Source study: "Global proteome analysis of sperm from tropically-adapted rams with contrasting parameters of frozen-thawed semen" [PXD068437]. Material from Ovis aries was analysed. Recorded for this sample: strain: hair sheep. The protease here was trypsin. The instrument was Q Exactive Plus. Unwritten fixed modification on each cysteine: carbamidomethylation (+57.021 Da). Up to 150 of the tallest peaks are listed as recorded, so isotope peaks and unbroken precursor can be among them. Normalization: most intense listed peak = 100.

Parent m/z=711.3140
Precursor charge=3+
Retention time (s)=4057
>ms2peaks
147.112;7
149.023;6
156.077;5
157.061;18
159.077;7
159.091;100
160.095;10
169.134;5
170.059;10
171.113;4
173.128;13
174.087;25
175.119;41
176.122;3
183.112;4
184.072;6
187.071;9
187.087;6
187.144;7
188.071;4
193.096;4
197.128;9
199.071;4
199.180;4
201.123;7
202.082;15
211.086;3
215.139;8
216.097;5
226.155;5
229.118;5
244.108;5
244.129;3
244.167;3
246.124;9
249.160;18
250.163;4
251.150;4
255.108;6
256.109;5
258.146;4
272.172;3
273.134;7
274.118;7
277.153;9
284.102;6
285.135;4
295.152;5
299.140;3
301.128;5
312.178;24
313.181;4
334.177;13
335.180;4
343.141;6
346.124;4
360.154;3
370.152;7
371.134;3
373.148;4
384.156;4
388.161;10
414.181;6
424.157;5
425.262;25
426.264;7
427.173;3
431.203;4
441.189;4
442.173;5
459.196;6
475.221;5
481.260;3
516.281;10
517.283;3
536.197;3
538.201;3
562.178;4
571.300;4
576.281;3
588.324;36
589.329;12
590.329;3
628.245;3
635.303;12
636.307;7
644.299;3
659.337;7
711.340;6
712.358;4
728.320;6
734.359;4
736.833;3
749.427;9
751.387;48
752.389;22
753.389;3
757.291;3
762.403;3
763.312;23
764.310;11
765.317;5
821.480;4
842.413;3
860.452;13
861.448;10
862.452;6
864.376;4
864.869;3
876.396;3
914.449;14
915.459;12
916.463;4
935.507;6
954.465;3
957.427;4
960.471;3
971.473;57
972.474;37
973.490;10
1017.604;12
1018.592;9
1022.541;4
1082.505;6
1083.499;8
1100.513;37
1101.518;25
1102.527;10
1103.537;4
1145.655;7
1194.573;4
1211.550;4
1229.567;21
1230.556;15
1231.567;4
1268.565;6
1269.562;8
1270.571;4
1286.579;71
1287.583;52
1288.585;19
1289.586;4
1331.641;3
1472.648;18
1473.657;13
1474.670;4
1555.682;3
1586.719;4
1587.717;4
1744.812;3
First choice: NSWGTNWGEEGYYYLHR (confidence 99%)
PTMs: none
Molecular formula: C98H126N26O29
Calculated monoisotopic mass: 2130.9184 Da
Error: +0.8 ppm
Cleavages seen: 13 of 16
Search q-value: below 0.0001
Measured neutral mass: 2130.920 Da
Stretches of unproven order: N1-S2, G4-N6
Peak identities:
| m/z | ion |
|---|---|
| 159.077 | internal-GT |
| 159.091 | imm W |
| 160.095 | imm W M+1 |
| 174.087 | a(2) |
| 175.119 | y(1) |
| 176.122 | y(1) M+1 |
| 184.072 | b(2)-H2O |
| 187.071 | internal-GE |
| 202.082 | b(2) |
| 216.097 | internal-TN |
| 244.108 | internal-WG |
| 246.124 | internal-SW-CO |
| 249.160 | internal-YL-CO |
| 250.163 | internal-YL-CO M+1 |
| 251.150 | internal-LH |
| 256.109 | internal-SW-H2O |
| 273.134 | internal-NW-CO |
| 274.118 | internal-SW |
| 277.153 | internal-YL |
| 295.152 | y(2)-NH3 |
| 301.128 | internal-NW |
| 312.178 | y(2) |
| 313.181 | y(2) M+1 |
| 370.152 | b(3)-H2O |
| 371.134 | b(3)-NH3 |
| 373.148 | internal-WGE |
| 384.156 | internal-GYY |
| 388.161 | b(3) |
| 425.262 | y(3) |
| 426.264 | y(3) M+1 |
| 427.173 | b(4)-H2O |
| 459.196 | internal-WGTN |
| 571.300 | y(4)-NH3 |
| 588.324 | y(4) |
| 589.329 | y(4) M+1 |
| 590.329 | y(4) M+2 |
| 728.320 | y(11)-NH3 2+ |
| 734.359 | y(5)-NH3 |
| 736.833 | y(11) 2+ |
| 751.387 | y(5) |
| 752.389 | y(5) M+1 |
| 753.389 | y(5) M+2 |
| 864.376 | y(14)-NH3 2+ |
| 914.449 | y(6) |
| 915.459 | y(6) M+1 |
| 916.463 | y(6) M+2 |
| 971.473 | y(7) |
| 972.474 | y(7) M+1 |
| 1082.505 | y(8)-H2O |
| 1100.513 | y(8) |
| 1101.518 | y(8) M+1 |
| 1102.527 | y(8) M+2 |
| 1103.537 | y(8) M+3 |
| 1211.550 | y(9)-H2O |
| 1229.567 | y(9) |
| 1268.565 | y(10)-H2O |
| 1269.562 | y(10)-NH3 |
| 1270.571 | y(10)-NH3 M+1 |
| 1286.579 | y(10) |
| 1287.583 | y(10) M+1 |
| 1288.585 | y(10) M+2 |
| 1289.586 | y(10) M+3 |
| 1472.648 | y(11) |
| 1473.657 | y(11) M+1 |
| 1474.670 | y(11) M+2 |